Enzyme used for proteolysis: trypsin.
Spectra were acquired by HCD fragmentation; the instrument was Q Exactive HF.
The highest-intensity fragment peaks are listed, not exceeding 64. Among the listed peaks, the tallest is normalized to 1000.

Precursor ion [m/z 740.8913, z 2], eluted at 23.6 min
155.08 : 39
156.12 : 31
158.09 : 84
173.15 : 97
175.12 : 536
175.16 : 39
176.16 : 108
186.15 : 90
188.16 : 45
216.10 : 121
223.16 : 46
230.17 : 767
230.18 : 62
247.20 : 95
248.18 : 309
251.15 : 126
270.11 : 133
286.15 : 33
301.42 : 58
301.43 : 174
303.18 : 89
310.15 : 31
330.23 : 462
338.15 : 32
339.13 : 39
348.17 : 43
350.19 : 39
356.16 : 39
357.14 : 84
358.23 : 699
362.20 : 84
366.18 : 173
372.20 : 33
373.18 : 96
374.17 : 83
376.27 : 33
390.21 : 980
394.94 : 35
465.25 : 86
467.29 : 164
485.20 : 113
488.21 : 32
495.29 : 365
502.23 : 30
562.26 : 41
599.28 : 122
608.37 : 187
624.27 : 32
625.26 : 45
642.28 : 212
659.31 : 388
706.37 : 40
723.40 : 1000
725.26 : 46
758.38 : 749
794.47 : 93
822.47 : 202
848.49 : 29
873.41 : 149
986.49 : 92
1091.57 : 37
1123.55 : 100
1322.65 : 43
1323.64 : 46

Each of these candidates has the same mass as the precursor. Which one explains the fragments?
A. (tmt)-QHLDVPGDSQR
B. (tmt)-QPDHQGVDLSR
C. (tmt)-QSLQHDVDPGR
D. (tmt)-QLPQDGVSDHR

Best fit: A

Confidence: 99%
Fragment matches: 175.12 y1, 303.18 y2, 390.21 y3, 562.26 y5, 659.31 y6, 758.38 y7, 873.41 y8, 986.49 y9, 1123.55 y10, 358.23 b1, 495.29 b2, 608.37 b3, 723.40 b4, 822.47 b5, 1091.57 b8, 158.09 y1-NH3, 286.15 y2-NH3, 372.20 y3-H2O, 373.18 y3-NH3, 488.21 y4-NH3, 642.28 y6-NH3, 706.37 b4-NH3, 330.23 a1, 467.29 a2, 794.47 a5, 155.08 internal-PG, 216.10 internal-SQ, 223.16 internal-HL-CO, 251.15 internal-HL, 270.11 internal-PGD, 357.14 internal-PGDS, 366.18 internal-HLD, 465.25 internal-HLDV, 485.20 internal-PGDSQ, 230.17 tag ion